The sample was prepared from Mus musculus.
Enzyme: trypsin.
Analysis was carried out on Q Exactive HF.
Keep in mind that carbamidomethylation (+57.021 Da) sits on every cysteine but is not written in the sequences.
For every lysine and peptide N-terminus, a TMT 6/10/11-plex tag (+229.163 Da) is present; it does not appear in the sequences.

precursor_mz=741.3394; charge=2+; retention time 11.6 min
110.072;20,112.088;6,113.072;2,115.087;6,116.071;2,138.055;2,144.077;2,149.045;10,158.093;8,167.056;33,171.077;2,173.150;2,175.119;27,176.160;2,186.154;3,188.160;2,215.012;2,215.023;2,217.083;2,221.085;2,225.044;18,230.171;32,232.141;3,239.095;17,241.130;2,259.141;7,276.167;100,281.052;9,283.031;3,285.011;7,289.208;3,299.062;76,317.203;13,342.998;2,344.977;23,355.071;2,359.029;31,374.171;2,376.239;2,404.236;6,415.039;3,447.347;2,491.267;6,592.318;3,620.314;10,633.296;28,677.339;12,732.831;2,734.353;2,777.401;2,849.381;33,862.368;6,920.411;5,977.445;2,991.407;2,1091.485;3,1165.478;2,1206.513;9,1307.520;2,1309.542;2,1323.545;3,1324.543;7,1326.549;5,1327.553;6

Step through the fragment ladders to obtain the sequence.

For the precursor at m/z 741.3394 in charge state 2+, the neutral mass is 1480.664 Da.

Beginning at water plus a proton (19.018), read the y ions from the C-terminus:
y1 175.119: +156.101 = R
y2 276.167: +101.048 = T
y? 633.296: +357.129 = an unassigned stretch
y? 862.368: +229.072 = a gap that fits D + N (order open)
y? 991.407: +129.039 = E
y? 1165.478: +174.071 = perhaps S + S
MH+ minus the last y ion: 316.19 = S with the terminal +229.16

Here is the b series, read from the N-terminus and starting from a proton (1.007):
b1 317.203: +316.196 = S with the terminal +229.16
b2 404.236: +87.033 = S
b3 491.267: +87.031 = S
b4 620.314: +129.047 = E
b5 677.339: +57.025 = G
b6 734.353: +57.014 = G
b7 849.381: +115.028 = D
b8 920.411: +71.030 = A
b9 977.445: +57.034 = G
b10 1091.485: +114.040 = N
b11 1206.513: +115.028 = D
Final b -> MH+ less water: 257.15 = a gap that fits R + T (order open)

Record: peptide SSSEGGDAGNDTR, matched; mass 1480.659 Da, calculated.

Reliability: high, 99%
Identified fragments: imm R-NH3 = 112.088; y1-NH3 = 158.093; y1 = 175.119; internal-SE = 217.083; cleaved tag = 230.171; y2-NH3 = 259.141; y2 = 276.167; a1 = 289.208; b1 = 317.203; y3-NH3 = 374.171; a2 = 376.239; b2 = 404.236; b3 = 491.267; a4 = 592.318; b4 = 620.314; y6 = 633.296; b5 = 677.339; precursor-NH3²⁺ = 732.831; b6 = 734.353; b7 = 849.381; y9 = 862.368; b8 = 920.411; b9 = 977.445; y10 = 991.407; b10 = 1091.485; y12 = 1165.478; b11 = 1206.513